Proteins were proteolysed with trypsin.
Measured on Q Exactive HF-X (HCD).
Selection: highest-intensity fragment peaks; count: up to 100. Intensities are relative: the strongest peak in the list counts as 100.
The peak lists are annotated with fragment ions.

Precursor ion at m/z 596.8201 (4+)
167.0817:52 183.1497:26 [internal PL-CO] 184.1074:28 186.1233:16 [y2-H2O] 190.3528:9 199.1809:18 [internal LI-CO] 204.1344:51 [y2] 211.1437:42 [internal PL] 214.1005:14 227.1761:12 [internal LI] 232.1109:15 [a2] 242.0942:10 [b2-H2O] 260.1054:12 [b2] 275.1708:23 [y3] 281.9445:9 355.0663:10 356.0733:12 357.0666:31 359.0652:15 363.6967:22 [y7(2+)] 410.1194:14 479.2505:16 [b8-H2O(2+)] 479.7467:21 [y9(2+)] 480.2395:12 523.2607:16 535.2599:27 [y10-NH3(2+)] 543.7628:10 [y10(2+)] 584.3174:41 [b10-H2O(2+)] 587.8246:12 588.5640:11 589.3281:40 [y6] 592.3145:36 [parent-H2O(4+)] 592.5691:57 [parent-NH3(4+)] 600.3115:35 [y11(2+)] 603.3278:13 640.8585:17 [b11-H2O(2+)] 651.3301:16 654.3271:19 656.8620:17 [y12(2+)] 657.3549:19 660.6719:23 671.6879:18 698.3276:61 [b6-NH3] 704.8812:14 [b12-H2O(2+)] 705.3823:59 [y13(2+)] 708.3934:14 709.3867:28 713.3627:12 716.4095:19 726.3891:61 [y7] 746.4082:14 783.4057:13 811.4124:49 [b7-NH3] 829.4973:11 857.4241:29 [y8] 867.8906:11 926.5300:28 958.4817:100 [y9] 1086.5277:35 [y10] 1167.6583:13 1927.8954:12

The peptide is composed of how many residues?
Residues: 21.

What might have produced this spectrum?
QMLGERLFPLIQTMHSNLAGK (very high)

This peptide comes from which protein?
Polyadenylate-binding protein (Pabpc4, Q6PHQ9), residues 585 to 605.